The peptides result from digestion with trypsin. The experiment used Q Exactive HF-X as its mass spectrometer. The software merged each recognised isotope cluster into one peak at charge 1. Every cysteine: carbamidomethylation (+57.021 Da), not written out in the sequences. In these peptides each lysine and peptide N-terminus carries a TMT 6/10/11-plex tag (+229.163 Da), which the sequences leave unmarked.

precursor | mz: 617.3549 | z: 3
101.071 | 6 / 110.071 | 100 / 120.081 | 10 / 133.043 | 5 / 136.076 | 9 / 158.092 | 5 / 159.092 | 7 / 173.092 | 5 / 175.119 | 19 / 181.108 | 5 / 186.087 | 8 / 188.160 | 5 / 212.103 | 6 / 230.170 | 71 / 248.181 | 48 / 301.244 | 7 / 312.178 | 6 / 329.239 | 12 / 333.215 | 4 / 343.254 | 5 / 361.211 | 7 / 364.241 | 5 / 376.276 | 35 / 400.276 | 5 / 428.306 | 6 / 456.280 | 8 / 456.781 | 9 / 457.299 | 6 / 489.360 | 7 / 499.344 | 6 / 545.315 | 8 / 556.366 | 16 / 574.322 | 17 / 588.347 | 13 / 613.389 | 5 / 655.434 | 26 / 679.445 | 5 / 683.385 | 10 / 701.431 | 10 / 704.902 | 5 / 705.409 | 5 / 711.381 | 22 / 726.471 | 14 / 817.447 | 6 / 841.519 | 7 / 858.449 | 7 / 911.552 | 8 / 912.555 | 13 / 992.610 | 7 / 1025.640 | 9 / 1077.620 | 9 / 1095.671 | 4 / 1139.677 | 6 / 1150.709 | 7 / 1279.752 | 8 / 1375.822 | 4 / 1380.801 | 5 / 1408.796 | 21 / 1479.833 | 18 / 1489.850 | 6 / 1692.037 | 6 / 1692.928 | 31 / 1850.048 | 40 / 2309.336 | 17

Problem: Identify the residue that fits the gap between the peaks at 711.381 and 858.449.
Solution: That is a gap of 147.068, so it matches phenylalanine (F) (residue mass 147.068).

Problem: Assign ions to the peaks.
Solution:
mz,ion
110.071,imm(H)
120.081,imm(F)
158.092,y1-17
175.119,y1
230.170,intact tag
333.215,a1
361.211,b1
574.322,b3
679.445,y3
683.385,a4
705.409,internal AEFK
711.381,b4
858.449,b5
992.610,y6
1139.677,y7
1489.850,y10
1850.048,precursor

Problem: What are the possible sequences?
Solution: MVNHFIAEFKR
Posterior probability: 99%
Other candidates: n/a

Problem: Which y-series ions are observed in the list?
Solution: y1, y3, y6, y7 and y10.

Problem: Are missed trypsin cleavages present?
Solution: 1 altogether: after K10.

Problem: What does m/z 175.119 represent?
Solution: You are looking at y1 at m/z 175.119, which corresponds to the last residue (R), charge 1+.